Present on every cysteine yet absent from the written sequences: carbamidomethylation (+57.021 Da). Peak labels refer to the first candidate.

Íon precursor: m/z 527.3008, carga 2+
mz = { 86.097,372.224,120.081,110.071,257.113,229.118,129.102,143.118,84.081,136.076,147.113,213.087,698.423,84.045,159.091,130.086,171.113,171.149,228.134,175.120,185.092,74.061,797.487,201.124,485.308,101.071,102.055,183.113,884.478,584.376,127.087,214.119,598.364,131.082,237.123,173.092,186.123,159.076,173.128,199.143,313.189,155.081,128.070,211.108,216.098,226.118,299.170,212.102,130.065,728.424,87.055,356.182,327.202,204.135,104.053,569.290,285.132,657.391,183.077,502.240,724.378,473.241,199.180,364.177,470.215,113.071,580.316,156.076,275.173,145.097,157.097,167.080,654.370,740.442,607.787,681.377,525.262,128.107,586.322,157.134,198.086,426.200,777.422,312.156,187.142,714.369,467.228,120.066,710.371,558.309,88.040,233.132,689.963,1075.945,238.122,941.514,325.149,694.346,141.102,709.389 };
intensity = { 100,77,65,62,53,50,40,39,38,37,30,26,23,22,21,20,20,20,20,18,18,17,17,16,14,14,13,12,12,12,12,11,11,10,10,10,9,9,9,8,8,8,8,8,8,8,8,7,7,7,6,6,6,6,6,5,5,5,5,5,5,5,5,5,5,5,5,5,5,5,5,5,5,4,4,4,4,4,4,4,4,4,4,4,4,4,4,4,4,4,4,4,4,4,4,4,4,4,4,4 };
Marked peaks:
  147.113 y1
  275.173 y3
  372.224 y4
  485.308 y5
  584.376 y6
  698.423 y7
  797.487 y8
  128.070 b1
  257.113 b2
  356.182 b3
  569.290 b5
  129.102 y1-H2O
  130.086 y1-NH3
  201.124 y2-NH3
  229.118 a2
  226.118 internal PGA
  313.189 internal VNV
  327.202 internal NVL
  74.061 imm. T
  84.045 imm. E-H2O
  84.081 imm. K-NH3
  86.097 imm. L/I
  87.055 imm. N
  102.055 imm. E
Possible peptides:
- (+26.02)-TEVNVLPGAK (confidence 0.85)
- other (confidence 0.15)
Modifications: an acetaldehyde adduct on the N-terminus
Theoretical neutral mass: 1052.5866 Da
Error: +0.4 ppm
Share of listed intensity explained: 45%
Bond coverage: 8 of 9
Protein: Inter-alpha-trypsin inhibitor heavy chain H2 (ITIH2, P19823)
Organism: Homo sapiens

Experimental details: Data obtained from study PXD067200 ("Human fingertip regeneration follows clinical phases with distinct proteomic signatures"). The specimen is from Homo sapiens. Recorded for this sample: material: wound fluid; clinical group: fingertip amputation wound; treatment: silicone finger cap. Peptides were generated by digestion with trypsin. Mass spectrometer: Q Exactive HF.